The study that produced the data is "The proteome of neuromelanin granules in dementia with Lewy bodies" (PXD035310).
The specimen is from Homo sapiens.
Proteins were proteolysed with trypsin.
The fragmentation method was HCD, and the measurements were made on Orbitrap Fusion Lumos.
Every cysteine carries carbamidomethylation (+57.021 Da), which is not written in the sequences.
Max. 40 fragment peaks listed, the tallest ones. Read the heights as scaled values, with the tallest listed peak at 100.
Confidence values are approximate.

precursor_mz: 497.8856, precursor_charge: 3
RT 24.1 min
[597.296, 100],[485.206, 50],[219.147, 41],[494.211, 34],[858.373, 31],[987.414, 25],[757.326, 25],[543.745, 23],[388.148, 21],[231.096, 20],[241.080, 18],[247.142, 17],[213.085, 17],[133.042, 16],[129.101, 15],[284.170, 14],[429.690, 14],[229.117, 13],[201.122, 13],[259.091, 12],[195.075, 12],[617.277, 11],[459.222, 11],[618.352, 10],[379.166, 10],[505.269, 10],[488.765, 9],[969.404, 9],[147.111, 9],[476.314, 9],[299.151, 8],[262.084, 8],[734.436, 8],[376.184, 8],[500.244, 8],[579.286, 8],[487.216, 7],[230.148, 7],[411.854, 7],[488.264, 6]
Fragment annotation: [(129.101, "y1-18"), (133.042, "immonium C(cam)"), (147.111, "y1"), (201.122, "int(VE-28)"), (219.147, "int(FV-28)"), (229.117, "int(VE)"), (231.096, "a2"), (241.080, "b2-18"), (247.142, "int(FV)"), (259.091, "b2"), (262.084, "int(TC)"), (284.170, "y2"), (299.151, "y5^2"), (376.184, "int(EFV)"), (379.166, "y6^2"), (388.148, "b3-18"), (411.854, "y10^3"), (429.690, "y7^2"), (485.206, "y8-18^2"), (487.216, "b4-18"), (494.211, "y8^2"), (500.244, "y4"), (543.745, "y9^2"), (579.286, "y5-18"), (597.296, "y5"), (617.277, "y10^2"), (757.326, "y6"), (858.373, "y7"), (969.404, "y8-18"), (987.414, "y8")]
Possible sequences:
* EEFVETCPSEHK | confident
Formula: C63H94N16O24S | Theoretical neutral mass: 1490.6348 Da | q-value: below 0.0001 | Protein: Microtubule-associated protein 2 (MAP2, P11137) | Residues: 1267-1278 | Organism: Homo sapiens | Order not shown by the fragments: S9-E10